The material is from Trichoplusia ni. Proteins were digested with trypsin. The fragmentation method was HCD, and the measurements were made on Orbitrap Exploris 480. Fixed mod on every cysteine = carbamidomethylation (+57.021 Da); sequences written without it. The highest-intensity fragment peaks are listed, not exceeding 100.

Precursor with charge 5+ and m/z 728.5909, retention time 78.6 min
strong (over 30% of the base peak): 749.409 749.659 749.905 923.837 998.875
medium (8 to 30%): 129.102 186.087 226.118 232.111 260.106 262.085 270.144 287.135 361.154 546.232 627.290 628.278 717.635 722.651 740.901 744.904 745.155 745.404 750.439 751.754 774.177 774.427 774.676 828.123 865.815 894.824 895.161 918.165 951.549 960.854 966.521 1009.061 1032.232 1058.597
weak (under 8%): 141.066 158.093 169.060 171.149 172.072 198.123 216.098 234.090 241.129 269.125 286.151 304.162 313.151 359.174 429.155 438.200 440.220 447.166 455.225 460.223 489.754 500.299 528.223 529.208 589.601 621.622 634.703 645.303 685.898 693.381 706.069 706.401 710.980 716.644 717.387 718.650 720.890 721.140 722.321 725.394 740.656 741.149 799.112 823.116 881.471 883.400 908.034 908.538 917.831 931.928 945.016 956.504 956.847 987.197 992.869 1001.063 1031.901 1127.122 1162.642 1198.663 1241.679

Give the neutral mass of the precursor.
3637.918 Da, the result of (m/z minus 1.00728) times 5.

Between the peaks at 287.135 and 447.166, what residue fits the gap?
A gap of 160.031 fits cysteine (C) with carbamidomethylation, residue mass 160.031.

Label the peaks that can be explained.
500.299 y13^3, 908.034 y16^2 +STK, 951.549 y17^2 +S, 634.703 y17^3, 1009.061 y18^2 +D, 1058.597 y19^2 +V, 706.069 y19^3, 1127.122 y20^2 +H, 751.754 y20^3, 1162.642 y21^2 +A, 799.112 y22^3 +A, 1241.679 y23^2 +S, 828.123 y23^3, 865.815 y24^3 +L, 894.824 y25^3 +S, 923.837 y26^3 +S, 966.521 y27^3 +Q, 998.875 y28^3 +P, 1031.901 y29^3 +V, 186.087 b2 +AN, 287.135 b3 +T, 447.166 b4 +C, 546.232 b5 +V, 645.303 b6 +V, 129.102 y1-18, 169.060 b2-17, 269.125 b3-18, 429.155 b4-18, 528.223 b5-18, 529.208 b5-17, 627.290 b6-18, 628.278 b6-17, 158.093 a2, 313.151 int(PQS), 359.174 int(CVV), 361.154 int(TCV), 460.223 int(TCVV), 706.401 y19^3 iso1, 895.161 y25^3 iso1, 908.538 y16^2 iso1, 1032.232 y29^3 iso1

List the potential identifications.
ANTCVVPQSSLSAAHVDSSTKPAIIFRIAARNEK, near certain, 99%

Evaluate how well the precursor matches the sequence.
Theory gives m/z 728.5872; the error is then +5.0 ppm.

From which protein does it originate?
Host cell factor 1-like (LOC113493003, A0A7E5VE77), residues 527 to 560.

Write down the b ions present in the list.
b2, b3, b4, b5 and b6.